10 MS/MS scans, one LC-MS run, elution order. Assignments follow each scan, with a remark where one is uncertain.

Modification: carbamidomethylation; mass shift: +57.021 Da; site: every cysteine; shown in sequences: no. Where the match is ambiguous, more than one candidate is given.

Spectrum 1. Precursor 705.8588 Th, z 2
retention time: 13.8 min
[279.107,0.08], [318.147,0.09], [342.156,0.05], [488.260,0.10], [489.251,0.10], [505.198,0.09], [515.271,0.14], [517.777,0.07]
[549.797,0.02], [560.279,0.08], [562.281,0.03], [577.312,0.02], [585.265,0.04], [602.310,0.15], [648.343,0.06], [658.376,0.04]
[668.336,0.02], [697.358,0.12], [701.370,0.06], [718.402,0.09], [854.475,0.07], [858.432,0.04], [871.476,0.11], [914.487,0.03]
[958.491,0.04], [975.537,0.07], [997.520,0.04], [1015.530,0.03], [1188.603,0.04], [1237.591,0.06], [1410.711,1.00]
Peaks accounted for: no assignments
Candidate: no peptide assigned

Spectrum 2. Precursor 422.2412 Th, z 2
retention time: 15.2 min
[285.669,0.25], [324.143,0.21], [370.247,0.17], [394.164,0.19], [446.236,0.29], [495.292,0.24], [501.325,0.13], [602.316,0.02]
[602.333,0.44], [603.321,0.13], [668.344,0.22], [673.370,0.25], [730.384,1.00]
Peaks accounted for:
| m/z | ion |
|---|---|
| 446.236 | y4 |
| 602.333 | y6 |
| 673.370 | y7 |
| 730.384 | y8 |
Candidate: LGAGVVDGR
Estimated probability: 90%
Runners-up: none

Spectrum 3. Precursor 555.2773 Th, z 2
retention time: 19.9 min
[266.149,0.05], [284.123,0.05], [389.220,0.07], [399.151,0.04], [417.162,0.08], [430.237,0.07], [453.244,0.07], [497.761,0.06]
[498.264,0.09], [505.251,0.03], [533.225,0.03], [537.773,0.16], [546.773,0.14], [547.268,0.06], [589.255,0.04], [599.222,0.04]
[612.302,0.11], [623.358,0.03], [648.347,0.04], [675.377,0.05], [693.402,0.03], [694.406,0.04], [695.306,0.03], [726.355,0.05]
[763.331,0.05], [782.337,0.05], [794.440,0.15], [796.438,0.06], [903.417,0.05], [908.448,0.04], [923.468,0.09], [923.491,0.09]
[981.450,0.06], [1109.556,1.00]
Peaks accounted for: no assignments
Candidate: none found

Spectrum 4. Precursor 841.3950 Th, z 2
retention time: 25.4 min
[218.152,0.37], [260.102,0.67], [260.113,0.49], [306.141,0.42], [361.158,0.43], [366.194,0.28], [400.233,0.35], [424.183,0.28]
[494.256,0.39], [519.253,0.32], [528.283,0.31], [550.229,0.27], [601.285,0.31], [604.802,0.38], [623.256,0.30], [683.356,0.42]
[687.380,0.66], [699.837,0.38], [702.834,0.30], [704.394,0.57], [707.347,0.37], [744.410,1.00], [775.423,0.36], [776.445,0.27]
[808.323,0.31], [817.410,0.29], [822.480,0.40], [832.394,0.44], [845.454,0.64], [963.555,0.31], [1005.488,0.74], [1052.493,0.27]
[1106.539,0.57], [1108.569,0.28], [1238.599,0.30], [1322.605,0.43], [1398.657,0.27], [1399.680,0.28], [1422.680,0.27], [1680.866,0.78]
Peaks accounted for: no assignments
Candidate: no peptide assigned
A peptide near this m/z would explain some peaks: MQVSETCTGPMLQAK/2 at m/z 840.89, with y2 218.152, y7 744.410, y8 845.454, y9 1005.488, y10 1106.539, y12 1322.605

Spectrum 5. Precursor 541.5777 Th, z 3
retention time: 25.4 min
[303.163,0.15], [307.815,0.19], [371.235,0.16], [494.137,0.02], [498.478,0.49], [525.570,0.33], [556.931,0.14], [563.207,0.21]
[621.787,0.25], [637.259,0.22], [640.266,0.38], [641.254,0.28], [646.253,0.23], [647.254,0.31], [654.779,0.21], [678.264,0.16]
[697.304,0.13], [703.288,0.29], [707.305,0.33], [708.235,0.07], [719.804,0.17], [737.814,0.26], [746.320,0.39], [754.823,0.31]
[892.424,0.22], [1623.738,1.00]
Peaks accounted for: no assignments
Candidate: unknown

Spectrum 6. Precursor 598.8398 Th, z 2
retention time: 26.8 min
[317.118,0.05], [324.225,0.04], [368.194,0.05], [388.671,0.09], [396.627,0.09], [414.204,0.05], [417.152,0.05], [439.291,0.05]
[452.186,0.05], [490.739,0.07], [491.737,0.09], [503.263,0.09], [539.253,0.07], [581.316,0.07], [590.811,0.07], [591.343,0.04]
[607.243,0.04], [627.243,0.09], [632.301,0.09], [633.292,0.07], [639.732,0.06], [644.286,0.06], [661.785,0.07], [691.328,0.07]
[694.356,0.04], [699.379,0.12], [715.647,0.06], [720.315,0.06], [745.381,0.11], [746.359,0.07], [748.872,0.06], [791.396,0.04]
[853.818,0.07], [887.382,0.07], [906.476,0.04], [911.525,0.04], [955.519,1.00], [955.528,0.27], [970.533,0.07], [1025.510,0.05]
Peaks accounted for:
| m/z | ion |
|---|---|
| 503.263 | y4 |
| 632.301 | y5 |
| 745.381 | y6 |
| 955.519 | y8 |
Candidate: LQPILEQAER
Estimated probability: 70%
Runners-up: none

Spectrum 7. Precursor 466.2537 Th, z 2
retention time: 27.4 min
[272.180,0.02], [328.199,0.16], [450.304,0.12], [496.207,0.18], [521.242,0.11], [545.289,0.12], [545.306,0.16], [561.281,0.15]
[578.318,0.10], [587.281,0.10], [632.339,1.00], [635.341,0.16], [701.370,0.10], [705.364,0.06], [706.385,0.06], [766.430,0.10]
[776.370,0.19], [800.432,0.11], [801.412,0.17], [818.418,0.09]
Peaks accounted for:
| m/z | ion |
|---|---|
| 545.306 | y5 |
| 632.339 | y6 |
| 818.418 | y7 |
| 587.281 | b5 |
| 328.199 | y3-NH3 |
| 272.180 | a2 |
Candidate: LWSEALGR
Estimated probability: 90%
Runners-up: none

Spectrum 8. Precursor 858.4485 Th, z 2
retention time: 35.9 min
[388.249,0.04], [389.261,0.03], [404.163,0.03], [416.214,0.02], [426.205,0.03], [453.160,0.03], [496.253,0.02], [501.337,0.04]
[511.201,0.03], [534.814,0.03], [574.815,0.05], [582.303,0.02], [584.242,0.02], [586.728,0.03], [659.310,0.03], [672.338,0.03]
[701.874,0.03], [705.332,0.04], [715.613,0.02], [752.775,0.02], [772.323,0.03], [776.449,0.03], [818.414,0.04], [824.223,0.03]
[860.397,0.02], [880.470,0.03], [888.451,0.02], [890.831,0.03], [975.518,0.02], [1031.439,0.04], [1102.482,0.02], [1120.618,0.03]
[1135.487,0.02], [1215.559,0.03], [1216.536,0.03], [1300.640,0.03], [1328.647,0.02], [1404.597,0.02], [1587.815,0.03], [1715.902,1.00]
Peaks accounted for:
| m/z | ion |
|---|---|
| 388.249 | y3 |
| 501.337 | y4 |
| 1031.439 | b8 |
| 1102.482 | b9 |
| 1215.559 | b10 |
| 1328.647 | b11 |
| 1587.815 | y13-NH3 |
| 1300.640 | a11 |
Candidate: (pyro)-QYEIDRENAILLQK
Estimated probability: 60%
Runners-up: none

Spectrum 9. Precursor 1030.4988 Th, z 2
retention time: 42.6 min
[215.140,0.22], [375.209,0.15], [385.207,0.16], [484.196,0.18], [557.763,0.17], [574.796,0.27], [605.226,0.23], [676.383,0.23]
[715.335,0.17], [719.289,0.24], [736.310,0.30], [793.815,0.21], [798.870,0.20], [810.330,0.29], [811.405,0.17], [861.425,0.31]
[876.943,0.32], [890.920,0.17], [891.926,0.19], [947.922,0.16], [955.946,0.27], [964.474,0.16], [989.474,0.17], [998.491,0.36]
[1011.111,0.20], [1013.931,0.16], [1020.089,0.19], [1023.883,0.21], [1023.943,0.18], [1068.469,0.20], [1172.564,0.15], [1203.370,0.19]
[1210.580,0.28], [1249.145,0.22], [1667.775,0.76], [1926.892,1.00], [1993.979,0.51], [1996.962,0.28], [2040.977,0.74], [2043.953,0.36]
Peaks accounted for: no assignments
Candidate: unknown

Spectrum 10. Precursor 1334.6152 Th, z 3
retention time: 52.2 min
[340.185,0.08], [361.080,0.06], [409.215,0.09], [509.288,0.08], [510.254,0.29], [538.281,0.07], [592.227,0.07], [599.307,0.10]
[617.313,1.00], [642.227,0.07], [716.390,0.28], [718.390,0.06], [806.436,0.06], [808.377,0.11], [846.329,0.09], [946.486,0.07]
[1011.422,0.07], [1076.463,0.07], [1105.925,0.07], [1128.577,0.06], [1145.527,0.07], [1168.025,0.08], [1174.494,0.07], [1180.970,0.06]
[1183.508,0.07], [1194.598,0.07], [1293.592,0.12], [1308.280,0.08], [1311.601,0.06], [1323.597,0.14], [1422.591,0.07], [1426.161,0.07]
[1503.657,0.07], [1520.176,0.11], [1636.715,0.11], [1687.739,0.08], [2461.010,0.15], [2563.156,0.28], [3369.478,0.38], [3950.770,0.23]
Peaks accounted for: no assignments
Candidate: no confident match

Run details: This one is from Chlamydomonas reinhardtii. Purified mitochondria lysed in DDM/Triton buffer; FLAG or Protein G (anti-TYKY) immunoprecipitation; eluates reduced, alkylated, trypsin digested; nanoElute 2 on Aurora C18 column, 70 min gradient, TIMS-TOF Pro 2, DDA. Conditions of this sample: material: purified mitochondria; extract: immunoprecipitation eluate. The proteins had been digested by trypsin. What were the spectra measured on? Q Exactive.